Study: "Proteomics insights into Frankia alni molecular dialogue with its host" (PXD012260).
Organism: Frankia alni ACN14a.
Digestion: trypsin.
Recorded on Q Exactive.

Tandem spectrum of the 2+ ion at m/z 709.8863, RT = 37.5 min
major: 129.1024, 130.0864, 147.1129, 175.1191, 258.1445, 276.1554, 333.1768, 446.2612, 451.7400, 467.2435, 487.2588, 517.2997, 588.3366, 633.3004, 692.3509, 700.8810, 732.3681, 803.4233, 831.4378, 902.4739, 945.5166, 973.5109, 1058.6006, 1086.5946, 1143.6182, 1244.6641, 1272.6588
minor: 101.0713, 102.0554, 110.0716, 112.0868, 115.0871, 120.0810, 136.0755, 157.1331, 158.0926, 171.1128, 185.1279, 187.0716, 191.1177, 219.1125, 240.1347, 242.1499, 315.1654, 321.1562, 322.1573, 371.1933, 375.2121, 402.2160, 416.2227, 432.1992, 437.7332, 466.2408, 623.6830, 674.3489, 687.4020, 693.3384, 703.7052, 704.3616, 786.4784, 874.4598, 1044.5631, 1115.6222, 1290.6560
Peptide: AFREEVVAAIGEK - almost certain
Modifications: none
Formula: C63H103N17O20
Mass error: +1.1 ppm
Share of listed intensity explained: 84%
Bonds covered: 10 of 12
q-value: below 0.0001
From protein: Sulfurtransferase (FRAAL0943, Q0RS56)
Location: 140-152
Protein's organism: Frankia alni
Measured neutral mass: 1417.758 Da
Order taken from the database: A1-F2
Annotation: E immonium 102.0554, R-NH3 immonium 112.0868, F immonium 120.0810, y1-H2O 129.1024, y1-NH3 130.0864, y1 147.1129, int(AI-CO) 157.1331, int(VA) 171.1128, int(AI) 185.1279, int(GE) 187.0716, a2 191.1177, b2 219.1125, int(VAA) 242.1499, y2-H2O 258.1445, y2 276.1554, y3-H2O 315.1654, y3 333.1768, int(AIGE) 371.1933, b3 375.2121, b7²⁺ 416.2227, y4 446.2612, b8²⁺ 451.7400, b9²⁺ 487.2588, y5 517.2997, y6 588.3366, b5 633.3004, y7 687.4020, precursor-H2O²⁺ 700.8810, b6 732.3681, y8 786.4784, b7 831.4378, b8 902.4739, a9 945.5166, b9 973.5109, y10 1044.5631, a10 1058.6006, b10 1086.5946, a11 1115.6222, b11 1143.6182, a12 1244.6641, b12 1272.6588